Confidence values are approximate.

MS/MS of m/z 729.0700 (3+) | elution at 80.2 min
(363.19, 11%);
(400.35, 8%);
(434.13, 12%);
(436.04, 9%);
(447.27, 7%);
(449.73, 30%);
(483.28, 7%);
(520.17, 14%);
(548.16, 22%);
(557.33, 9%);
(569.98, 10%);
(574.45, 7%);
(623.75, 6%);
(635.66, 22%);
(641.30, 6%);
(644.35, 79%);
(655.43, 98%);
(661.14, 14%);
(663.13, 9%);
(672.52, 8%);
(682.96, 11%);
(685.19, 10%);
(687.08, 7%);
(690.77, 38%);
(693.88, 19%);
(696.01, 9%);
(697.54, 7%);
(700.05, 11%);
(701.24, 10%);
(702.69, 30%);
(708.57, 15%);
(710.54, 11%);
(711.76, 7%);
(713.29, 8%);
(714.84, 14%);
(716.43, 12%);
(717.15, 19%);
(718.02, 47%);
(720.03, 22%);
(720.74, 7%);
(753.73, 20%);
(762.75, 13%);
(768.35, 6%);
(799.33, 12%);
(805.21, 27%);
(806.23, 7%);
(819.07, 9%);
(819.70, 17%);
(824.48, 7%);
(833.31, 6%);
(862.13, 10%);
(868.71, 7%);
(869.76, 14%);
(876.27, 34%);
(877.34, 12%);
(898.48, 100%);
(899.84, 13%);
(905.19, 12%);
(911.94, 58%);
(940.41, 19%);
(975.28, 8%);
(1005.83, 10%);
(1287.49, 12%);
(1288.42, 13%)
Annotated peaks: 363.19 -> y3, 434.13 -> y4, 548.16 -> y5, 661.14 -> y6, 718.02 -> y7, 805.21 -> y8, 975.28 -> y10, 1287.49 -> y13, 644.35 -> y13^2, 693.88 -> y14^2, 557.33 -> b3, 799.33 -> b5, 898.48 -> b6, 449.73 -> b6^2, 655.43 -> b10^2, 690.77 -> b11^2, 762.75 -> b13^2, 819.70 -> b14^2, 911.94 -> b16^2, 940.41 -> b17^2, 1005.83 -> b18^2, 753.73 -> b13-H2O^2, 876.27 -> y9 or b15^2, 806.23 -> y8 iso1
Putative IDs:
* [TMT6plex]-ITLQNVPSQVASGLNAGMR	0.99
Mods: a TMT 6/10/11-plex tag on the N-terminus
Chemical formula: C90[13C]4H162N27[15N]O29S
Mass error: -0.3 ppm
Cleavages seen: 13 of 18
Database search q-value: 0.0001
Taxon: Mus musculus

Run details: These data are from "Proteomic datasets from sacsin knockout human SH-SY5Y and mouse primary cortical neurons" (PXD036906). The sample under study is from Mus musculus. Enzymatic digestion was performed using trypsin. Method used for fragmentation: CID. Fragment m/z values are accurate only to about 0.5.